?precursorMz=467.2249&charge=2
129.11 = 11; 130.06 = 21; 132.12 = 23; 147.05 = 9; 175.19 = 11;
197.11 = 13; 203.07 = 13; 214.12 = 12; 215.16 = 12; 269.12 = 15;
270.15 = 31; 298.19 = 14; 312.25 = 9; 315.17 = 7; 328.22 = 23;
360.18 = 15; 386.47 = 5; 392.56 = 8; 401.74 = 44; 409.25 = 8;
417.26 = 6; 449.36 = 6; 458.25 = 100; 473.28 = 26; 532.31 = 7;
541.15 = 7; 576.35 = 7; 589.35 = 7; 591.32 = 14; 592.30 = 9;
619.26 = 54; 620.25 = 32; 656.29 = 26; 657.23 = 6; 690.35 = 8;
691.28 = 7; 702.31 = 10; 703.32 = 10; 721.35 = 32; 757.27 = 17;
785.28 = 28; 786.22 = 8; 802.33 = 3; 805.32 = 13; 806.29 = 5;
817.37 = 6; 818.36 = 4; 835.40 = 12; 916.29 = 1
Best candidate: QWSRDEL [0.90]
Mods: none | Calculated monoisotopic mass: 932.4352 Da | Mass error: +0.1 ppm | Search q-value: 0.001 | Protein match: Protein-L-isoaspartate O-methyltransferase (Pcmt1, E0CYV0)
Ion assignments:
129.11 = 11 "unassigned"; 130.06 = 21 "unassigned"; 132.12 = 23 "y1"; 147.05 = 9 "unassigned"; 175.19 = 11 "unassigned";
197.11 = 13 "unassigned"; 203.07 = 13 "unassigned"; 214.12 = 12 "unassigned"; 215.16 = 12 "unassigned"; 269.12 = 15 "unassigned";
270.15 = 31 "unassigned"; 298.19 = 14 "b2-17"; 312.25 = 9 "unassigned"; 315.17 = 7 "b2"; 328.22 = 23 "unassigned";
360.18 = 15 "unassigned"; 386.47 = 5 "unassigned"; 392.56 = 8 "unassigned"; 401.74 = 44 "b6(2+)"; 409.25 = 8 "unassigned";
417.26 = 6 "unassigned"; 449.36 = 6 "unassigned"; 458.25 = 100 "parent-18(2+)"; 473.28 = 26 "unassigned"; 532.31 = 7 "y4";
541.15 = 7 "b4-17"; 576.35 = 7 "unassigned"; 589.35 = 7 "unassigned"; 591.32 = 14 "unassigned"; 592.30 = 9 "unassigned";
619.26 = 54 "y5"; 620.25 = 32 "unassigned"; 656.29 = 26 "b5-17"; 657.23 = 6 "b5-17 M+1"; 690.35 = 8 "unassigned";
691.28 = 7 "unassigned"; 702.31 = 10 "unassigned"; 703.32 = 10 "unassigned"; 721.35 = 32 "unassigned"; 757.27 = 17 "unassigned";
785.28 = 28 "b6-17"; 786.22 = 8 "b6-17 M+1"; 802.33 = 3 "b6"; 805.32 = 13 "y6"; 806.29 = 5 "y6 M+1";
817.37 = 6 "unassigned"; 818.36 = 4 "unassigned"; 835.40 = 12 "unassigned"; 916.29 = 1 "unassigned"

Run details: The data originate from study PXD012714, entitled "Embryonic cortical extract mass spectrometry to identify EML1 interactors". In terms of species, the sample is from Mus musculus. Recorded for this sample: strain: Swiss; material: embryonic cerebral cortex lysate; time: embryonic day 13.5; extract: Strep-Tactin pull-down, on-bead tryptic digest. Digested with trypsin. Instrument used: Orbitrap Fusion. Fragmentation used: HCD. MS2 resolution: low (0.5 m/z tolerance).